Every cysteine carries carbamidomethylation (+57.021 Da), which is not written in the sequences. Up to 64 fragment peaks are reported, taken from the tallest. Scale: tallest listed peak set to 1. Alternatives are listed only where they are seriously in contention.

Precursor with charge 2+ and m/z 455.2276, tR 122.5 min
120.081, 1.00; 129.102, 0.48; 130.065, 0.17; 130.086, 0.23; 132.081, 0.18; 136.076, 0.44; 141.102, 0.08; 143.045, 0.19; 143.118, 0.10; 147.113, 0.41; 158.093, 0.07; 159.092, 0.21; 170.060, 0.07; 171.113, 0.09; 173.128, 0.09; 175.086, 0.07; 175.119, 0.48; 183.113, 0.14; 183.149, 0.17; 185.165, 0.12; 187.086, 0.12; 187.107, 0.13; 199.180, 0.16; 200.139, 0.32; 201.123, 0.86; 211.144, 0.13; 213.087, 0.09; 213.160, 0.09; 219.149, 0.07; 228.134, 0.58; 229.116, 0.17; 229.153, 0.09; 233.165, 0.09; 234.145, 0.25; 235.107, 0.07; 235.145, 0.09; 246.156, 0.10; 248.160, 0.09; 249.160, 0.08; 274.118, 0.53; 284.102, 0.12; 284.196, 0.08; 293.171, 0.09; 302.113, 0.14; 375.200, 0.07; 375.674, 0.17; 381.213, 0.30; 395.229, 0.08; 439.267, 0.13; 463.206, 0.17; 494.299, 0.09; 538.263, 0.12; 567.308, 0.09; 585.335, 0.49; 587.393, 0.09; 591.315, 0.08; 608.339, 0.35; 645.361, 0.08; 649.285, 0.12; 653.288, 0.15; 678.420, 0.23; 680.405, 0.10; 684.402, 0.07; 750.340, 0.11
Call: DWNIFSK (95%); else DWQVFSK (5%)
The fragments do not clearly separate these candidates.
PTMs: none
Formula: C43H60N10O12
Calculated mass: 908.4392 Da
Error: +1.6 ppm
Matched intensity: 34%
Backbone bonds with an ion: 5 of 6
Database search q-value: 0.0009
Protein's organism: Homo sapiens
Measured neutral mass: 908.441 Da
Fragment assignments, taking the likeliest candidate:
147.113 → y(1)
234.145 → y(2)
381.213 → y(3)
494.299 → y(4)
608.339 → y(5)
302.113 → b(2)
129.102 → y(1)-H2O
130.086 → y(1)-NH3
591.315 → y(5)-NH3
284.102 → b(2)-H2O
274.118 → a(2)
375.200 → int(NIF)
120.081 → F immonium
159.092 → W immonium

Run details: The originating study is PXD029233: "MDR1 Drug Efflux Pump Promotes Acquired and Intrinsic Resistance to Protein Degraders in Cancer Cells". The sample comes from Homo sapiens. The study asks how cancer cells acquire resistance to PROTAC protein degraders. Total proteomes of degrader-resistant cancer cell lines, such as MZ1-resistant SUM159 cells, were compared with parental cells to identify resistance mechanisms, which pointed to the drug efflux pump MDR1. Sample details: strain: SUM159; material: cancer cells; resistance: MZ1-resistant; extract: total proteome. The protease used was trypsin. These are HCD spectra.